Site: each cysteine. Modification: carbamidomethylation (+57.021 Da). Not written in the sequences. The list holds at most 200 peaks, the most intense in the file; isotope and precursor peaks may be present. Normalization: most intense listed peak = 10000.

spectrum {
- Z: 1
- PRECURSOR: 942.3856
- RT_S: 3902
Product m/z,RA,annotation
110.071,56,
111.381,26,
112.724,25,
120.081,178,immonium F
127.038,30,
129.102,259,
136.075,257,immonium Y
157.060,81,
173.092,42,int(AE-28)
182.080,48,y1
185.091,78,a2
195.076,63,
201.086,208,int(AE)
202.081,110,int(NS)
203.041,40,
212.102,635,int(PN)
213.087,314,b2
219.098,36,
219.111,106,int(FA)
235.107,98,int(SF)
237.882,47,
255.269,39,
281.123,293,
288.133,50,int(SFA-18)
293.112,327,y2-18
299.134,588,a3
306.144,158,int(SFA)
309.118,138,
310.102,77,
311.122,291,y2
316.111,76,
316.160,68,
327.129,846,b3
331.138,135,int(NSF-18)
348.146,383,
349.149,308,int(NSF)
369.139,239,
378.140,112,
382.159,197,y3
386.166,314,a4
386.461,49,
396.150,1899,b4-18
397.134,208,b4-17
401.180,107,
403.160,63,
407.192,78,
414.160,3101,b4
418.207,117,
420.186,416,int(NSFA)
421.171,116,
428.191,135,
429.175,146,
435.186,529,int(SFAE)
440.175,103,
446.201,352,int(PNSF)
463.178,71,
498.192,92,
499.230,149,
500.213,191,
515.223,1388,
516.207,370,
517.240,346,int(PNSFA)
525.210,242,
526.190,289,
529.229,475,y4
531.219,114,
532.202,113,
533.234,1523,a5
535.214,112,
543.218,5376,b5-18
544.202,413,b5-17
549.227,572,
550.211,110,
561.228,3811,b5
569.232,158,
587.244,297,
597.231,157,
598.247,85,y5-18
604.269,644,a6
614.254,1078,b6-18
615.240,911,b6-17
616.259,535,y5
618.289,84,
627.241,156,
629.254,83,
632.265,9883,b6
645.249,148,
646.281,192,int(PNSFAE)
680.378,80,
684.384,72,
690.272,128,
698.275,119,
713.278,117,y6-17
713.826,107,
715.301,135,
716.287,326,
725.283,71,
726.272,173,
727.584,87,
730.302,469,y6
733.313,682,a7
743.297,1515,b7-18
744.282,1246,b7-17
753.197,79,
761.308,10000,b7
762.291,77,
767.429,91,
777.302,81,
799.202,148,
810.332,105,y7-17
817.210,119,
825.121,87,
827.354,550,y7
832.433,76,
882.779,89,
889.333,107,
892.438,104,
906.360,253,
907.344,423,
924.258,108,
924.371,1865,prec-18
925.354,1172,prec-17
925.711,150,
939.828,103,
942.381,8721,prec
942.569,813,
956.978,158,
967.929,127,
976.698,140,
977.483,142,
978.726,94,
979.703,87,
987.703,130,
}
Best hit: DPNSFAEY
Confidence: 99%
Close rivals: none
Error: +1.7 ppm; Explained intensity: 83%; Bond coverage: 7 of 7; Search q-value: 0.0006; Measured neutral mass: 941.378 Da

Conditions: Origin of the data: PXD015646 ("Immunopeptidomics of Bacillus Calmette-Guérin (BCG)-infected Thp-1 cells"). Experimental condition: organism: Homo sapiens infected with Mycobacterium bovis BCG; strain: THP-1; material: macrophage-like cells (PMA-differentiated); treatment: infection with BCG-GFP; extract: HLA class I-bound peptides (W6/32 immunoprecipitation); fraction: pooled even HPLC fractions. There was no protease digestion in this experiment. Analysis was carried out on Orbitrap Fusion Lumos.